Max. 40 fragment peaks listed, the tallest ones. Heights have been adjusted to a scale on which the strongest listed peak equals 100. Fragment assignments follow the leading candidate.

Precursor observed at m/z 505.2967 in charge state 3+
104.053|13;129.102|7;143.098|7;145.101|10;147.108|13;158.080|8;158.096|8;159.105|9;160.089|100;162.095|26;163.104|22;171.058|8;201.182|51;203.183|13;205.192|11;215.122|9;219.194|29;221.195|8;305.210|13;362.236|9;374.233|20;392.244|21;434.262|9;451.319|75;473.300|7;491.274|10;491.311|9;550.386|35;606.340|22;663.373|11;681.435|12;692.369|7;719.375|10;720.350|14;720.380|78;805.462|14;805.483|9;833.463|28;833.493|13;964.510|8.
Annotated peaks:
104.05	immonium M
392.24	b1
451.32	y1
473.30	b2-H2O
491.31	b2
550.39	y2
606.34	b3
663.37	b4
681.44	y3
720.38	b5
833.46	b6
964.51	b7
Best hit: (itraq8)-SVDGGLMVK(itraq8), 0.99
Modifications: an iTRAQ 8-plex tag on the N-terminus and an iTRAQ 8-plex tag on K9 | Formula: C52[13C]14H116N16[15N]2O19S | Precursor error: -7.4 ppm | Explained intensity: 41% | Bonds covered: 8 of 8 | Protein match: Afadin (Afdn, Q9QZQ1) | Protein positions: 512-520 | Organism: Mus musculus | Observed mass: 1512.868 Da

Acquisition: Origin (species): Mus musculus. The digesting enzyme was trypsin. Source instrument: TripleTOF 5600.